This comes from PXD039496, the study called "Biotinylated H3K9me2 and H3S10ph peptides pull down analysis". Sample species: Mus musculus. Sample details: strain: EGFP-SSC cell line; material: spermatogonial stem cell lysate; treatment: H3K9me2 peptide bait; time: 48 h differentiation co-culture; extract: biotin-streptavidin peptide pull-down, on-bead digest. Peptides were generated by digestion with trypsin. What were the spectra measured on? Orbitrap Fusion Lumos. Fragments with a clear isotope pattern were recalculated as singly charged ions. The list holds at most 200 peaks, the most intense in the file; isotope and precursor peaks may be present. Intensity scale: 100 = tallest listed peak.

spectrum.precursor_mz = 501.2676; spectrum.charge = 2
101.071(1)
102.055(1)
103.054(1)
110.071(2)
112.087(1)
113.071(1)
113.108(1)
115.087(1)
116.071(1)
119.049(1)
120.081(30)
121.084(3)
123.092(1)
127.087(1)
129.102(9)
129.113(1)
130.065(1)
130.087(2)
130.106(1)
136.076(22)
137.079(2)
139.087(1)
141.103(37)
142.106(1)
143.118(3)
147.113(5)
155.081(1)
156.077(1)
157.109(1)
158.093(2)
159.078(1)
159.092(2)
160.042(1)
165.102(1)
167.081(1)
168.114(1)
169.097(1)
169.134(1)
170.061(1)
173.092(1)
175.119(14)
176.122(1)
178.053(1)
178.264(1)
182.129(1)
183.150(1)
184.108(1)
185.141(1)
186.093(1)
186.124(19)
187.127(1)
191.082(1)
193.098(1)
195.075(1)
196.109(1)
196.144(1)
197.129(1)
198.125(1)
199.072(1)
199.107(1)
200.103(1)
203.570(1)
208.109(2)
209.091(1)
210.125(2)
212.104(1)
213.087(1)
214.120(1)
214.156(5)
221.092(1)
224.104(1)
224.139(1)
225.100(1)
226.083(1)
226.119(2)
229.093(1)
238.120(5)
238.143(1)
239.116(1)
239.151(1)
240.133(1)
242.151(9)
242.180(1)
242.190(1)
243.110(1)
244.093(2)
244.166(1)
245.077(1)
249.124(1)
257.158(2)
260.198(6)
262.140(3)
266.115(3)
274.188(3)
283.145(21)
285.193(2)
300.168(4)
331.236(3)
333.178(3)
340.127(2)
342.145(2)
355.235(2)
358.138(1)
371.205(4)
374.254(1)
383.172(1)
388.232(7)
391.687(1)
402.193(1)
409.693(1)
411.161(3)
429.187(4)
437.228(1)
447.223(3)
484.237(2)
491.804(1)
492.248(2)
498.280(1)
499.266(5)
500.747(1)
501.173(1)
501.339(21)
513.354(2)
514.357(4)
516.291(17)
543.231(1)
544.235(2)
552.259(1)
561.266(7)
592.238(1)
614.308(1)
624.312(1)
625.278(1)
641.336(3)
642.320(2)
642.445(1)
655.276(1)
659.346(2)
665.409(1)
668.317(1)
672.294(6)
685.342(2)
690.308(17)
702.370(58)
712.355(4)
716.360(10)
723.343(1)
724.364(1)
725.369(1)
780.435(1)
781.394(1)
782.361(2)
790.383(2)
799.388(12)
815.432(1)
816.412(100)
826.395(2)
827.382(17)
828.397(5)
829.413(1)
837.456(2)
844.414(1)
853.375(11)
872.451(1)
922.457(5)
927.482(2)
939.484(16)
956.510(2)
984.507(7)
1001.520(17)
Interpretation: [Carbamidomethyl]-KNWQNVR (confidence 85%)
Mods: carbamidomethylation on the N-terminus | Molecular formula: C43H68N16O12 | Theoretical neutral mass: 1000.5203 Da | Source protein: Large ribosomal subunit protein uL1 (Rpl10a, P53026) | Residues: 196-202 | Protein's organism: Mus musculus | Precursor neutral mass: 1000.521 Da | Order not fixed by the main ion series: none
Ions assigned: 816.412 y(6); 702.370 y(5); 283.145 b(2)-NH3; 186.124 b(1); 516.291 y(4); 175.119 y(1); 799.388 y(6)-NH3; 388.232 y(3); 499.266 y(4)-NH3; 300.168 b(2); 429.187 int(NWQ); 371.205 y(3)-NH3; 274.188 y(2); 158.093 y(1)-NH3; 685.342 y(5)-NH3; 159.092 W immonium; 498.280 y(4)-H2O; 543.231 int(NWQN); 243.110 int(QN); 112.087 R-NH3 immonium; 214.120 int(NV); 129.113 R immonium; 176.122 y(1)+i; 157.109 y(1)-H2O; 187.127 b(1)+i; 614.308 b(4); 101.071 Q immonium